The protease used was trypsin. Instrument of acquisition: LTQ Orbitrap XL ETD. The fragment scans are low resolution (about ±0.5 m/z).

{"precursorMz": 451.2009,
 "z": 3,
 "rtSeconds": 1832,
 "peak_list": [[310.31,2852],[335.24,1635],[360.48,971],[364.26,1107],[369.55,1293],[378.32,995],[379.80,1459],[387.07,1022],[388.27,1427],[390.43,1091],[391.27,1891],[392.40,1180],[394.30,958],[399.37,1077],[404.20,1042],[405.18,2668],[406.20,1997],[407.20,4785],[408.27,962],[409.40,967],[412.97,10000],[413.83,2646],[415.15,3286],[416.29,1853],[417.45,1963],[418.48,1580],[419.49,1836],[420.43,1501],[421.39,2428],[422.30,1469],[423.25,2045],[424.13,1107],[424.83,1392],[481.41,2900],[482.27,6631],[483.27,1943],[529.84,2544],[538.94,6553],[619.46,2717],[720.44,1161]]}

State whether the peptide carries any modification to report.
Yes, carbamidomethylation on C2 and carbamidomethylation on C9.

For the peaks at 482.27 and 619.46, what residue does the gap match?
The interval measures 137.19 and matches histidine (H), residue mass 137.06.

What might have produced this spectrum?
DC(cam)DKLTHFC(cam)R
Confidence: very high, 99%

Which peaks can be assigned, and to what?
| m/z | ion |
|---|---|
| 335.24 | y2 |
| 391.27 | b3 |
| 412.97 | y9 3+ |
| 417.45 | y6 2+ |
| 481.41 | y7 2+ |
| 482.27 | y3 |
| 483.27 | y3 isotope |
| 538.94 | y8 2+ |
| 619.46 | y4 |
| 720.44 | y5 |

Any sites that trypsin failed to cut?
The enzyme failed to cut after K4, giving a count of 1.

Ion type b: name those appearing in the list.
b3.